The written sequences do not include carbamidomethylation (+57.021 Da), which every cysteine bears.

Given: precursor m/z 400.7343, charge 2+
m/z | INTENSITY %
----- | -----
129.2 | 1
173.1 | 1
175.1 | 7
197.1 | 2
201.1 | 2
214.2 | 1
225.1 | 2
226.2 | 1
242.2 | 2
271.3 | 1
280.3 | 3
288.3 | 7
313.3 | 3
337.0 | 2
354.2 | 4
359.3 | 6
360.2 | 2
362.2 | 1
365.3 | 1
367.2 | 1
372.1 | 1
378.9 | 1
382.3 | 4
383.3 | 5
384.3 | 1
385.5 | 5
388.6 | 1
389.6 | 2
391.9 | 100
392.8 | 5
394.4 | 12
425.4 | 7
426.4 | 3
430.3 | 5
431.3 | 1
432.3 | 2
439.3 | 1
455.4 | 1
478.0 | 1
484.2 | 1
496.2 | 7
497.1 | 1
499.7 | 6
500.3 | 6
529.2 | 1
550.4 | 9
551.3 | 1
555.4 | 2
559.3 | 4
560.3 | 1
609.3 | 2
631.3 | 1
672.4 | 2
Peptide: QIEAALR
Estimated confidence: 0.99
Other candidates: none
Modified residues: none | Formula: C34H61N11O11 | Theoretical neutral mass: 799.4552 Da | Intensity explained: 60% | Backbone bonds with an ion: 5 of 6 | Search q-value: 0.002
Interpreted peaks: y1 (175.1), b2-NH3 (225.1), y5 2+ (280.3), y2 (288.3), b3-NH3 (354.2), y3 (359.3), y3 isotope (360.2), prec-H2O 2+ (391.9), y4 (430.3), y4 isotope (431.3), b5-NH3 (496.2), b5-NH3 isotope (497.1), y5 (559.3), y5 isotope (560.3), b6-NH3 (609.3)

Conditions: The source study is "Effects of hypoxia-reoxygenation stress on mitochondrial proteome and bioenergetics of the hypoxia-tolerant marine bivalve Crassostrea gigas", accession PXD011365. The sample was sourced from Magallana gigas. Conditions of this sample: material: gill mitochondria; extract: phosphoprotein-enriched mitochondrial proteins. The peptides come from proteins digested with trypsin. Expect fragment mass errors of up to 0.5 m/z.